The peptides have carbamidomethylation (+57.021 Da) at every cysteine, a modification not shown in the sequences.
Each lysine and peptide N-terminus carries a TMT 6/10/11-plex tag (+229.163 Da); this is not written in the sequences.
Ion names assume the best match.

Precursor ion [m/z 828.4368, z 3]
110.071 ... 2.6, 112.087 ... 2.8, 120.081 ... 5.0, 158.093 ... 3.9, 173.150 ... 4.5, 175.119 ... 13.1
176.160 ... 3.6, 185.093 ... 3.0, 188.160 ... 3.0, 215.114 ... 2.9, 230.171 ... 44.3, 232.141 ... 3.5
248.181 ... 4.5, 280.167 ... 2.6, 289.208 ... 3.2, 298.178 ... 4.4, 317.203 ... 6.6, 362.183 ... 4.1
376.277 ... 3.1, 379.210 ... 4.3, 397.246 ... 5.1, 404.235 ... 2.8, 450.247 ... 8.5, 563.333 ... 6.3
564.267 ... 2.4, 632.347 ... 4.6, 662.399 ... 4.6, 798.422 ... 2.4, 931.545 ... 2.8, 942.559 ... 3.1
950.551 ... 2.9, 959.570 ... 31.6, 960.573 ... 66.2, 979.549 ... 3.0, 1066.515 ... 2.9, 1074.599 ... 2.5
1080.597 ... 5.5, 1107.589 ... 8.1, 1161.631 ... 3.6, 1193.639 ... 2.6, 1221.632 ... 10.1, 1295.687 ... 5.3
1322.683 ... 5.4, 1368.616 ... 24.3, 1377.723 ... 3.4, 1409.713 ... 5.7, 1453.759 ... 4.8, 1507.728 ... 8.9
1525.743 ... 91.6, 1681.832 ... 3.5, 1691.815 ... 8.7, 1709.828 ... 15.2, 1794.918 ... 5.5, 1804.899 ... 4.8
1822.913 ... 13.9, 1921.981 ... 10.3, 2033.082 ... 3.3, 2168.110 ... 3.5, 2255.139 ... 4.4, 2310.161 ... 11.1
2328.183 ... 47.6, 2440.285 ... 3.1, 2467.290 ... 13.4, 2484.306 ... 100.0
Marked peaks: y1 = 175.119; y2 = 232.141; y3 = 379.210; y4 = 450.247; y5 = 563.333; y6 = 662.399; y9 = 959.570; y10 = 1074.599; y11 = 1161.631; b1 = 317.203; b2 = 404.235; b3 = 564.267; b6 = 1107.589; b7 = 1221.632; b8 = 1322.683; b9 = 1409.713; y1-NH3 = 158.093; y2-NH3 = 215.114; y3-NH3 = 362.183; b13-NH3 = 1804.899; a1 = 289.208; a7 = 1193.639; internal PSL-H2O = 280.167; internal PSL = 298.178; internal PSLV = 397.246; imm R-NH3 = 112.087; imm F = 120.081; whole tag = 230.171
Assignment: SSCGKENTSDPSLVIAFGR, very strong
Modified residues: only the fixed ones
Formula: C100[13C]8H177N27[15N]2O35S
Calculated monoisotopic mass: 2482.2892 Da
Share of listed intensity explained: 29%
Observed mass: 2482.289 Da
Residues whose order the peaks leave open: G4-E6, P11-L13

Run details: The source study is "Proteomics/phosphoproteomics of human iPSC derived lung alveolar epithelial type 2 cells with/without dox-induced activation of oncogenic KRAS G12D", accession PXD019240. Sample organism: Homo sapiens. The protease here was trypsin. Spectrometer: Q Exactive HF-X. Fragment m/z values are singly charged equivalents where a charge could be assigned, and as recorded otherwise.